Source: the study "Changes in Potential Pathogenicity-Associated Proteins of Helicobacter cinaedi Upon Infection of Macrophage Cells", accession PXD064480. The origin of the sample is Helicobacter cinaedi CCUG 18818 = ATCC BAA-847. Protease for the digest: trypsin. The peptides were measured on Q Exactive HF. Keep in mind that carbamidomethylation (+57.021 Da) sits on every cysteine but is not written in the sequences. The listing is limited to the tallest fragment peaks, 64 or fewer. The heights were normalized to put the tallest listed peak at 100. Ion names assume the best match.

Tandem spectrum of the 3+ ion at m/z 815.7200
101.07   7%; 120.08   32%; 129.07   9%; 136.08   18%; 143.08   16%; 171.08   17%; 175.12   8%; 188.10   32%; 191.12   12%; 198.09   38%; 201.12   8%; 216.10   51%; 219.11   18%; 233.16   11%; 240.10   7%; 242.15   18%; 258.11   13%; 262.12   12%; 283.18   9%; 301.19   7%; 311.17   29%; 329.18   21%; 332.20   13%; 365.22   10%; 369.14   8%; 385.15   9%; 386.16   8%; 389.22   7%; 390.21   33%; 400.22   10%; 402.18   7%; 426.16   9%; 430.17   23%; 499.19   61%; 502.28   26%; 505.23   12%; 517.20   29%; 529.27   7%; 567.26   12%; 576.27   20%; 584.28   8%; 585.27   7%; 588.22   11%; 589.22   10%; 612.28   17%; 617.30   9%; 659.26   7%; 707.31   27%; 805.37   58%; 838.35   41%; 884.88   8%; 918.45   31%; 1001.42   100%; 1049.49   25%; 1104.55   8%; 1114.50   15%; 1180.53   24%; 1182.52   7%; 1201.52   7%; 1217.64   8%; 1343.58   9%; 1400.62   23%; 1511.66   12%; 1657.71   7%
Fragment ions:
365.22 → y3
502.28 → y4
617.30 → y5
805.37 → y7
918.45 → y8
1049.49 → y9
1180.53 → y10
1343.58 → y11
1400.62 → y12
1657.71 → y14
216.10 → b2
329.18 → b3
400.22 → b4
1114.50 → b19++
201.12 → y2-NH3
1511.66 → y13-NH3
884.88 → y15-NH3++
198.09 → b2-H2O
311.17 → b3-H2O
529.27 → b5-H2O
188.10 → a2
301.19 → a3
191.12 → int. AF-CO
219.11 → int. AF
240.10 → int. QE-H2O
242.15 → int. LQ
258.11 → int. QE
332.20 → int. IAF
389.22 → int. FLQ
101.07 → imm Q
120.08 → imm F
136.08 → imm Y
Ranking:
* NTIAFLQEQGYMMIGMDHFAK: 99%
PTMs: none; Elemental formula: C109H165N27O31S3; Monoisotopic mass: 2444.1327 Da; Explained intensity: 51%; Cleavages seen: 14 of 20; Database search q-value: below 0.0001; Species: Helicobacter cinaedi; Order not fixed by the main ion series: N1-T2, F5-Q7, E8-Q9, G15-M16, A20-K21